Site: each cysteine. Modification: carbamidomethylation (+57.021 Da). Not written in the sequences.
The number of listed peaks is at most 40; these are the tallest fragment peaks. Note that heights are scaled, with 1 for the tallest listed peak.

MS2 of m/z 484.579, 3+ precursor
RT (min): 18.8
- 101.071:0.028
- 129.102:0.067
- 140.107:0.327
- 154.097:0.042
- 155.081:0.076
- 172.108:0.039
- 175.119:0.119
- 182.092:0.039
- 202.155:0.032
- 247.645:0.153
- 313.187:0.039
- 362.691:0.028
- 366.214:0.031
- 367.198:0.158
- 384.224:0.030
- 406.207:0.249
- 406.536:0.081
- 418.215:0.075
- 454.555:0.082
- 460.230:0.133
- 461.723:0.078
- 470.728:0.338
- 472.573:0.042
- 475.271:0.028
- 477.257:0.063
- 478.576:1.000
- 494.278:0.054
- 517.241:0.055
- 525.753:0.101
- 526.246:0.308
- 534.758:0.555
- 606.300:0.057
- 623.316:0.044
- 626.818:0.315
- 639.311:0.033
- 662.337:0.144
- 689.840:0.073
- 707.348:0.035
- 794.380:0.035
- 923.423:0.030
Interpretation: QAK(+56.03)QESTEYRR 0.90
Calculated mass: 1450.7165 Da; Protein's organism: Homo sapiens; Observed mass: 1450.715 Da; Order taken from the database: T7-E8, Y9-R10
Annotation: parent-H2O^3+ (478.58) | y8^2+ (534.76) | y7^2+ (470.73) | y9^2+ (626.82) | y8-NH3^2+ (526.25) | y6^2+ (406.21) | b3-NH3 (367.20) | y3^2+ (247.65) | y10^2+ (662.34) | y1 (175.12) | y8-H2O^2+ (525.75) | y7-H2O^2+ (461.72) | y9^3+ (418.22) | y3-NH3 (477.26) | y4-NH3 (606.30) | b2-H2O (182.09) | a2 (172.11) | int(K(+56.03)Q) (313.19) | y6-NH3 (794.38) | y5-NH3 (707.35) | b10^2+ (639.31) | b3-H2O (366.21) | y7-NH3 (923.42) | b3 (384.22) | y5^2+ (362.69) | a1 (101.07)

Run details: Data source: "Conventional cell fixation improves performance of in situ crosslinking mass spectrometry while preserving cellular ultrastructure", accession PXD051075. Species listed for the study: Escherichia coli and Homo sapiens. The sample: strain: A549; material: cells; treatment: 4% formaldehyde fixation; dose: 1 mM labeling reagent; time: 30 min labeling; medium: Ham's F-12K with 10% FBS. Protein cleavage by trypsin. The measurements used Orbitrap Eclipse as the mass spectrometer and HCD for fragmentation.